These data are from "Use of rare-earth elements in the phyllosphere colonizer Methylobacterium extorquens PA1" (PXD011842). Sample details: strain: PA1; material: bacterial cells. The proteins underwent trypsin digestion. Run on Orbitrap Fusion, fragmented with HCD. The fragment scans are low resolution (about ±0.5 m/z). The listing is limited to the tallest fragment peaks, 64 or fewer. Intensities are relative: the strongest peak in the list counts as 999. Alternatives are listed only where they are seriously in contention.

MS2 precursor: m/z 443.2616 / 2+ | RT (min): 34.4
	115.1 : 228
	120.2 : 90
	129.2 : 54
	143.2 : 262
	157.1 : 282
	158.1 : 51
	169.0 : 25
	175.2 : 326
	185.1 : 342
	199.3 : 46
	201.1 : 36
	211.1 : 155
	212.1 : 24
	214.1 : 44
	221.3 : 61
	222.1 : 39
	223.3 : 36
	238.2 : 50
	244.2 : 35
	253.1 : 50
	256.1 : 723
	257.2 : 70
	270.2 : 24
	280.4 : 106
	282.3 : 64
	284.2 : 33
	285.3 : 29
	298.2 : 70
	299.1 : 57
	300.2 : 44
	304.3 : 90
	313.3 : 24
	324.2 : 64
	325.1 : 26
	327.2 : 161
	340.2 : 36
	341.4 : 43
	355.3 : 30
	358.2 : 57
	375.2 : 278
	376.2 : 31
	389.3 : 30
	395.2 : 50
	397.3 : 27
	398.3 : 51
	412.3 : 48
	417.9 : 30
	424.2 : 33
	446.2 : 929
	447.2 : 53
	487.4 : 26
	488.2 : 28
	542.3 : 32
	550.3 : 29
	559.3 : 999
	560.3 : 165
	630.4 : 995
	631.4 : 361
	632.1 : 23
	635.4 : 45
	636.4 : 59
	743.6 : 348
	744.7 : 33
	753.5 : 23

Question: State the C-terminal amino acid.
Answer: Arginine [R].

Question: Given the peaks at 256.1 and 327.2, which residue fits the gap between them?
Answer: The distance between the peaks is 71.1, which fits the residue mass of alanine (A), 71.0.

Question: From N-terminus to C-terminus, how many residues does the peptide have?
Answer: It contains 9 residues.

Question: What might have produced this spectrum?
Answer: AALALAAER, probability 0.99

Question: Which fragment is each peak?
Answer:
- y5, 559.3
- y6, 630.4
- y4, 446.2
- b3, 256.1
- y6 isotope, 631.4
- y7, 743.6
- y1, 175.2
- y1-18, 157.1
- y3, 375.2
- b2, 143.2
- a2, 115.1
- y5 isotope, 560.3
- b4, 327.2
- y5(2+), 280.4
- y2, 304.3
- y3-17, 358.2
- y4 isotope, 447.2
- b3-18, 238.2
- y7 isotope, 744.7
- y3 isotope, 376.2

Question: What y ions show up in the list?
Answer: y1, y2, y3, y4, y5, y6 and y7.

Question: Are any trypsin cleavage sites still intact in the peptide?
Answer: Zero.

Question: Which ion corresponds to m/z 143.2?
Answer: Ion b2 is the peak at m/z 143.2: the first 2 residues (AA), charge 1+.